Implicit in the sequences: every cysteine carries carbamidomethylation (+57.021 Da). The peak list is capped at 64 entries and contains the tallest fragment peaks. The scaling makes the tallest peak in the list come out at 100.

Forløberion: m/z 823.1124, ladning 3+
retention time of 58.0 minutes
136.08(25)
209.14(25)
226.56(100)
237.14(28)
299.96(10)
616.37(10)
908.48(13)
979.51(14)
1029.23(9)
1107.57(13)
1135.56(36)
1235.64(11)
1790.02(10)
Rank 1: HVLVDKPVTATAQQAYELGDLAK 0.90
Modifications: none; Calculated monoisotopic mass: 2466.3118 Da; Explained intensity: 46%; Bond coverage: 6 of 22; Protein match: NAD-binding protein (FOMPIDRAFT_161248, S8EHP8); Order taken from the database: H1-V2, L3-A12, Y16-E17, L18-K23
Ions assigned: b2 237.14; a2 209.14; Imm-Y 136.08; y9 979.51; y8 908.48; y10 1107.57; y11 1235.64; y6 616.37

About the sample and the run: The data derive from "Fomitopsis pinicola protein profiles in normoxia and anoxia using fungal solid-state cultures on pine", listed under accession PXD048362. The sample under study is from Fomitopsis pinicola. The digesting enzyme was trypsin. The instrument was Orbitrap Exploris 480.